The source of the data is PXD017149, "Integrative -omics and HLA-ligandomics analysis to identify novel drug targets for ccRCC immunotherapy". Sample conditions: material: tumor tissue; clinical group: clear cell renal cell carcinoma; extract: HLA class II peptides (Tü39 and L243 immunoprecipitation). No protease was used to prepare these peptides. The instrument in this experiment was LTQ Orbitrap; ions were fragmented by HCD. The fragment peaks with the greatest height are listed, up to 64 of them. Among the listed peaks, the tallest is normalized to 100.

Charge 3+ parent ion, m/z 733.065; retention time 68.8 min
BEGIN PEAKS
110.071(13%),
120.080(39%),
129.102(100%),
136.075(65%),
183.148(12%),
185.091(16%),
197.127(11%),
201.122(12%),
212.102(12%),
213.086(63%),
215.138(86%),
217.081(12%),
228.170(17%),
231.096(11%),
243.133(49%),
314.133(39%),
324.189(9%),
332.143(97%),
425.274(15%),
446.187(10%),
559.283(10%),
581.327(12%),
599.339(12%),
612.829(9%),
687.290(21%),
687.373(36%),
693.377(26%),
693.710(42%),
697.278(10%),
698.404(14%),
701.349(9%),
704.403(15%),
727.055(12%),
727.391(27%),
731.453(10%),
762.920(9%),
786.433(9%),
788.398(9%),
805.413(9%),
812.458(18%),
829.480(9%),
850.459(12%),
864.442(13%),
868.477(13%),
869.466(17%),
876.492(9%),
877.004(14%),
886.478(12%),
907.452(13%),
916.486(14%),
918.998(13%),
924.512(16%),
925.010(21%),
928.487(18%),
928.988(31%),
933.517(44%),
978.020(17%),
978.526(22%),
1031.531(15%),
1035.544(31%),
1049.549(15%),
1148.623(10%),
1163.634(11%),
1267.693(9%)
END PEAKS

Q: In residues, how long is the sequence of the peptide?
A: 19 residues long.

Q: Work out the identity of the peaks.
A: 332.14 is y3 +PDT, 446.19 is y4 +N, 907.45 is y8, 1035.54 is y9 +K, 1148.62 is y10 +I, 864.44 is y15 2+, 928.49 is y16 2+ +K, 978.02 is y17 2+ +V, 243.13 is b2 +EI, 599.34 is b5 +VKE, 698.40 is b6 +V, 886.48 is b8 +ST, 1049.55 is b9 +Y, 876.49 is b15 2+, 933.52 is b16 2+ +N, 217.08 is y2-H2O, 314.13 is y3-H2O, 324.19 is b3-H2O, 581.33 is b5-H2O, 868.48 is b8-H2O, 869.47 is b8-NH3, 1031.53 is b9-H2O, 924.51 is b16-H2O 2+, 925.01 is b16-NH3 2+, 215.14 is a2, 727.06 is prec-H2O 3+, 727.39 is prec-NH3 3+, 185.09 is PD-CO internal, 212.10 is NP internal, 213.09 is PD internal, 228.17 is VK internal, 136.08 is Imm-Y, 928.99 is y16 2+ 13C, 978.53 is y17 2+ 13C

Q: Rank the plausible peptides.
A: {"EIVKEVSTYIKKIGYNPDT": "almost certain"}

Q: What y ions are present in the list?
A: y3, y4, y8, y9, y10, y15, y16 and y17.

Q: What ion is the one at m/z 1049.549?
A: The peak at m/z 1049.549 is the ion b9, which here means the first 9 residues (EIVKEVSTY), charge 1+.

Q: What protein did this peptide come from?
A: Elongation factor 1-alpha 1 (EEF1A1, P68104), residues 169 to 187 (other genes whose proteins hold it: 1).